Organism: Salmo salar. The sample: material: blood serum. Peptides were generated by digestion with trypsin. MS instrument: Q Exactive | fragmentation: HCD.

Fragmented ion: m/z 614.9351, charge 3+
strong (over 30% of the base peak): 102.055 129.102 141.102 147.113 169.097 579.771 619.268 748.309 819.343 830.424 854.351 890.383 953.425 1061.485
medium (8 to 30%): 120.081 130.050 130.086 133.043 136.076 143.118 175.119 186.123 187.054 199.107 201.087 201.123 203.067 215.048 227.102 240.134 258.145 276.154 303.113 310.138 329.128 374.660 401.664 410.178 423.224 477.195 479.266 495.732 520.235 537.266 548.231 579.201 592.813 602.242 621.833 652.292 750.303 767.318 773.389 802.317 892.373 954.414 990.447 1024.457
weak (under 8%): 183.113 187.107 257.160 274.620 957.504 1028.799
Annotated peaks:
Imm-E	102.055
Imm-F	120.081
y1-H2O	129.102
y1-NH3	130.086
Imm-C(cam)	133.043
y1	147.113
internal VS-H2O	169.097
b1	186.123
internal VS	187.107
internal AE	201.087
internal SD	203.067
y2-H2O	258.145
b4++	274.620
y2	276.154
internal C(cam)AA	303.113
b5++	310.138
b6++	374.660
b7-NH3++	401.664
b7++	410.178
y3	423.224
b3	477.195
y4-NH3	520.235
y4	537.266
b4	548.231
b5-NH3	602.242
b5	619.268
y5	652.292
b6	748.309
y6	767.318
b7-NH3	802.317
b7	819.343
y7	854.351
b8	890.383
y8	953.425
y9	1024.457
Candidate: (cam)-KMC(cam)AAEAAVSDDNFEK
Match confidence: 80%
Could also be: K(cam)MC(cam)AAEAAVSDDNFEK, probability 10%
Localization is not certain.
Protein match: Albumin 2 (alb2, Q03156) | Position in protein: 412-427 | Protein's organism: Salmo salar